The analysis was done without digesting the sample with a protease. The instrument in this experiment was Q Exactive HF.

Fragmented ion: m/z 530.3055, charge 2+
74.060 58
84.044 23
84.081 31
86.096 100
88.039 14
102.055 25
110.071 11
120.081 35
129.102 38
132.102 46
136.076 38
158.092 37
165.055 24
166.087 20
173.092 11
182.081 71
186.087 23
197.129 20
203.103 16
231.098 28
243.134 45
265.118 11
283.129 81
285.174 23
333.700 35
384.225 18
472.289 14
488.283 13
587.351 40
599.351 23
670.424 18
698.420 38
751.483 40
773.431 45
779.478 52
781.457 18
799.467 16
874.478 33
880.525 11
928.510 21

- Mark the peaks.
  - y1 +I, 132.10
- b5, 599.35
- b6 +V, 698.42
- b7 +T, 799.47
- b8 +E, 928.51
- y2-H2O, 243.13
- b2-H2O, 197.13
- b7-H2O, 781.46
- a1, 74.06
- a6, 670.42
- imm(E-H2O), 84.04
- imm(L/I), 86.10
- imm(E), 102.06

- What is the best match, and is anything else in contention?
  TIREVVTEI 0.99

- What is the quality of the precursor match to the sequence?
  Referenced to the computed m/z of 530.3059, the error is -0.7 ppm.

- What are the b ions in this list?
  b5, b6, b7 and b8.

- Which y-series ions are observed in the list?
  y1.